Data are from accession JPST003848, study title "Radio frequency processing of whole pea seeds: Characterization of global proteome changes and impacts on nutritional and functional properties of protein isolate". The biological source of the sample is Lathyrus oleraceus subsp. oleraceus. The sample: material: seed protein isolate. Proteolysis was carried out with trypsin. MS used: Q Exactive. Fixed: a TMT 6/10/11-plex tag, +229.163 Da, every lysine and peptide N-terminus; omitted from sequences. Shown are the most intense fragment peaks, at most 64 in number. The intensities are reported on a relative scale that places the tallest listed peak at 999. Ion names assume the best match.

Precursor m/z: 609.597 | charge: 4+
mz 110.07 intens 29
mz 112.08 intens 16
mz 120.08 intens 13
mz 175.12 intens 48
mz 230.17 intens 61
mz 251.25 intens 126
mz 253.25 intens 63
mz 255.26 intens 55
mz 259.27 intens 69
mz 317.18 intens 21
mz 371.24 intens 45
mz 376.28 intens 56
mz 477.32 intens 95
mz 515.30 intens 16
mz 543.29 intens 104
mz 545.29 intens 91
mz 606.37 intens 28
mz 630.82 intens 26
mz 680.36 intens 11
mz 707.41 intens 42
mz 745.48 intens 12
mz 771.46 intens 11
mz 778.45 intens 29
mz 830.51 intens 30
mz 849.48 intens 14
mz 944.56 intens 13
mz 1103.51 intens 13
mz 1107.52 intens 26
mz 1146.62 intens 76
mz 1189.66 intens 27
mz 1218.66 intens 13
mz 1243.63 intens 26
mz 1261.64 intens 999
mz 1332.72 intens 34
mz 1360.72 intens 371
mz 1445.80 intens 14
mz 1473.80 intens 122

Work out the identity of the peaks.
y1 (376.28) | y2 (477.32) | y3 (606.37) | y4 (707.41) | y5 (778.45) | y6 (849.48) | b3 (830.51) | b5 (944.56) | b7 (1146.62) | b8 (1261.64) | b9 (1360.72) | b10 (1473.80) | b8-H2O (1243.63) | a9 (1332.72) | a10 (1445.80) | whole tag (230.17)

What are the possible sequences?
KNEGGSDDVIIAATETK, 99%

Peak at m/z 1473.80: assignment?
Peak at m/z 1473.80, assigned b10: the first 10 residues (KNEGGSDDVI), charge 1+.

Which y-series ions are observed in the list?
y1, y2, y3, y4, y5 and y6.

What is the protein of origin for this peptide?
Seed biotin-containing protein SBP65 (KIW84_057599, A0A9D4X1H4, Pisum sativum), residues 568 to 584.

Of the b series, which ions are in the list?
b3, b5, b7, b8, b9 and b10.